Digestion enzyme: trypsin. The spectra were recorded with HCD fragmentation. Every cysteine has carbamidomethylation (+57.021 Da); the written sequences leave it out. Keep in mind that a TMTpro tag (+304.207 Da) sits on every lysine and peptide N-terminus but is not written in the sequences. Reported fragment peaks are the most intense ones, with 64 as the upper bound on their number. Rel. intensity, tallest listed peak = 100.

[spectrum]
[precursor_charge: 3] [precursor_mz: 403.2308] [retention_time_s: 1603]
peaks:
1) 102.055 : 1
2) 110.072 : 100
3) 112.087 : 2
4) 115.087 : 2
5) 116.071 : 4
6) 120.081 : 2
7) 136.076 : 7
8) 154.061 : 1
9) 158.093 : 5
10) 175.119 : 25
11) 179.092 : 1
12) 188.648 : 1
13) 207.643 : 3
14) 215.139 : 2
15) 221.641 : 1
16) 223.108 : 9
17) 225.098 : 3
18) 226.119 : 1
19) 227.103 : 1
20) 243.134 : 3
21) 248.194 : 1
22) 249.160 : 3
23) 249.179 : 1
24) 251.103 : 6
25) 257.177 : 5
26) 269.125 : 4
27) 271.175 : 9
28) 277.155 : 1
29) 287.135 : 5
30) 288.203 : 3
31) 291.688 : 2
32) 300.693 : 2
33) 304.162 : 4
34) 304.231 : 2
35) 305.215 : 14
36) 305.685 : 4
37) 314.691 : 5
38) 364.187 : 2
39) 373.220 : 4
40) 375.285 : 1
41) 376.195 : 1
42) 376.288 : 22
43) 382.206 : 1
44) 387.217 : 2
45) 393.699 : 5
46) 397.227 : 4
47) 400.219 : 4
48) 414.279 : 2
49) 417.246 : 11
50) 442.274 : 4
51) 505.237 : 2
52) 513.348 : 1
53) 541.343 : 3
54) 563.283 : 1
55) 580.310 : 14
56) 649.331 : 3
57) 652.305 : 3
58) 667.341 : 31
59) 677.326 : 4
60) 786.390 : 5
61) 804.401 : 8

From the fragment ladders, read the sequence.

The precursor's neutral mass is 1206.671 Da, given m/z 403.2308 and charge 3+.

Take water plus a proton (19.018) as the start and read the y series from the C-terminus:
y1 175.119: +156.101 = R
y2 304.162: +129.043 = E
y3 417.246: +113.084 = L/I
y4 580.310: +163.064 = Y
y5 667.341: +87.031 = S
y6 804.401: +137.060 = H
Taking the last y ion from MH+ leaves 403.28 = V with the terminal +304.21

The matched sequence, VHSYLER, has a theoretical mass of 1206.668 Da. Telling L from I takes more than these masses.

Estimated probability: 99%
Fragment assignments: 175.119 -> y1, 304.162 -> y2, 417.246 -> y3, 580.310 -> y4, 667.341 -> y5, 804.401 -> y6, 541.343 -> b2, 271.175 -> b2(2+), 314.691 -> b3(2+), 158.093 -> y1-NH3, 287.135 -> y2-NH3, 400.219 -> y3-NH3, 563.283 -> y4-NH3, 649.331 -> y5-H2O, 786.390 -> y6-H2O, 393.699 -> y6-H2O(2+), 305.685 -> b3-H2O(2+), 387.217 -> b4-H2O(2+), 376.288 -> a1, 513.348 -> a2, 397.227 -> precursor-H2O(3+), 215.139 -> internal-LE-CO, 223.108 -> internal-SY-CO, 225.098 -> internal-HS, 243.134 -> internal-LE, 249.160 -> internal-YL-CO, 251.103 -> internal-SY, 277.155 -> internal-YL, 364.187 -> internal-SYL, 102.055 -> immonium E, 110.072 -> immonium H, 112.087 -> immonium R-NH3, 136.076 -> immonium Y, 305.215 -> tag ion